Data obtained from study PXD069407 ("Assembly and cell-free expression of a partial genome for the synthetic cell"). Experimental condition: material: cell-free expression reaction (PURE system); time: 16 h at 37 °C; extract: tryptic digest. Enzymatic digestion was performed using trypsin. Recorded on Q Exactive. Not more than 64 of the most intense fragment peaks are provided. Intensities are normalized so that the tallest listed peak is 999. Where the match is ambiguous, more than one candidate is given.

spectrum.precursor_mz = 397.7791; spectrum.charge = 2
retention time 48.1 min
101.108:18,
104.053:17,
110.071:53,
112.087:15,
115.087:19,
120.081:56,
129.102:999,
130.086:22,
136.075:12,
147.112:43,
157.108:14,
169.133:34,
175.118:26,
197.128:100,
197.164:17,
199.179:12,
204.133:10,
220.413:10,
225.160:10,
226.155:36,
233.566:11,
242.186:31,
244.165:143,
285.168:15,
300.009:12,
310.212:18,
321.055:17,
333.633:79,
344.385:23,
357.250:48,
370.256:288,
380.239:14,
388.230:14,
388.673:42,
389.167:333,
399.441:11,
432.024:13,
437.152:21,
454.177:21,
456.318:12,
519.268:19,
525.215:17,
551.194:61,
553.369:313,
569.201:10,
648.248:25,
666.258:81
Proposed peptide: LKPVLPK (confidence 0.99)
PTMs: none
Elemental formula: C39H71N9O8
Bonds covered: 5 of 6
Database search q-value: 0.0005
Termini: one end was not made by the enzyme
Interpreted peaks: [(101.11, "imm(K)"), (129.10, "y1-H2O"), (130.09, "y1-NH3"), (147.11, "y1"), (225.16, "b2-NH3"), (226.16, "y2-H2O"), (242.19, "b2"), (244.17, "y2"), (357.25, "y3"), (456.32, "y4"), (553.37, "y5")]